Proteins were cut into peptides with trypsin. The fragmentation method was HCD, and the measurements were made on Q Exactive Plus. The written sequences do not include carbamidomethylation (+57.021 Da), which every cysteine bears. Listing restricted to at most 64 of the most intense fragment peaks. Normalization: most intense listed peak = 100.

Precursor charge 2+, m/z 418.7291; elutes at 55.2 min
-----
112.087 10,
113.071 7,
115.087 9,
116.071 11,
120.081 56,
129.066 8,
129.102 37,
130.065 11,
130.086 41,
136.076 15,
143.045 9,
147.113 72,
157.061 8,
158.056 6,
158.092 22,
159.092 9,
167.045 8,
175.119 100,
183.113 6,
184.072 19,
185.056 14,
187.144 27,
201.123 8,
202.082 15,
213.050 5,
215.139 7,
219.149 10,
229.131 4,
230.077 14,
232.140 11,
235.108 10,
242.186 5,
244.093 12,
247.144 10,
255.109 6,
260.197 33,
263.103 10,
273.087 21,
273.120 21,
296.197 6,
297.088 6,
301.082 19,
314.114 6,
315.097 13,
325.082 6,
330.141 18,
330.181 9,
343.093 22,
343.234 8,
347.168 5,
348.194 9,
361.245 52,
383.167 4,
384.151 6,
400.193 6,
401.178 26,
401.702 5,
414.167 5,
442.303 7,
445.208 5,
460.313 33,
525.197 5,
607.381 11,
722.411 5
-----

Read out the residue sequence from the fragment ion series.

Precursor m/z 418.7291, charge 2+, neutral mass 835.444 Da.

y series, C-terminal residue first, counted from water plus a proton (19.018):
y1 147.113: +128.095 = K
y2 260.197: +113.084 = L/I
y3 361.245: +101.048 = T
y4 460.313: +99.068 = V
y5 607.381: +147.068 = F
y6 722.411: +115.030 = D
From the final y ion to the whole peptide (MH+): 114.04 = N

The spectrum is assigned to NDFVTLK, calculated mass 835.444 Da. Note that the steps do not separate L from I.

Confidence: 0.99
Explained peaks: y(1) (147.11); imm(F) (120.08); y(3) (361.25); y(1)-NH3 (130.09); y(1)-H2O (129.10); y(4) (460.31); y(2) (260.20); a(2) (202.08); b(2) (230.08); y(5) (607.38); int. FVT (348.19); int. FVT-H2O (330.18); y(3)-H2O (343.23); y(4)-H2O (442.30); y(2)-H2O (242.19); b(2)-NH3 (213.05); y(6) (722.41)